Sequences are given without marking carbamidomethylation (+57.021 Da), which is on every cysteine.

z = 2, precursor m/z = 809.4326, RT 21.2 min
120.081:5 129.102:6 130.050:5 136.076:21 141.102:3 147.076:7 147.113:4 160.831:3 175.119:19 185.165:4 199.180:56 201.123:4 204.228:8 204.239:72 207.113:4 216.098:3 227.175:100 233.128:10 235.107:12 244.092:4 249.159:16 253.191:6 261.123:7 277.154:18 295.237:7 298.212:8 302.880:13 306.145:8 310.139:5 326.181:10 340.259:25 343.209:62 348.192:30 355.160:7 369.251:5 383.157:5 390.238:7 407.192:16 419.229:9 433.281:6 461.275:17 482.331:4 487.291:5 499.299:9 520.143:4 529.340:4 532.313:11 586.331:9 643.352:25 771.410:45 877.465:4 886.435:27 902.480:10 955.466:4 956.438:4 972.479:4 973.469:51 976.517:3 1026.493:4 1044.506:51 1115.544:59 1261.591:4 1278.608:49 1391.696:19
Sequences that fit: {"LLIYAASN(+0.98)QGSGVPAR": "98%"}
Modified residues: deamidation on N8
Chemical formula: C71H116N20O23
Calculated monoisotopic mass: 1616.8522 Da
Backbone bonds with an ion: 12 of 15
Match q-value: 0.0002
Peak assignments: imm(Y) (136.076) | y1 (175.119) | a2 (199.180) | internal YA-CO (207.113) | internal N(+0.98)Q-CO (216.098) | b2 (227.175) | internal YA (235.107) | internal N(+0.98)Q (244.092) | internal IY-CO (249.159) | internal IY (277.154) | internal YAA (306.145) | y3-NH3 (326.181) | b3 (340.259) | y3 (343.209) | internal IYA (348.192) | internal LIY (390.238) | internal IYAA (419.229) | internal LIYA (461.275) | y5 (499.299) | y6 (586.331) | y7 (643.352) | y8 (771.410) | y9 (886.435) | y10-H2O (955.466) | y10-NH3 (956.438) | y10 (973.469) | y11-H2O (1026.493) | y11 (1044.506) | y12 (1115.544) | y13-NH3 (1261.591) | y13 (1278.608) | y14 (1391.696)

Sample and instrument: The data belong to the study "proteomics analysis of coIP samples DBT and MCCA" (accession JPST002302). Species sampled: Mus musculus. Sample conditions: genotype: wild type; treatment: IgG control pull-down. Protease: trypsin. Which instrument and fragmentation? Q Exactive and HCD.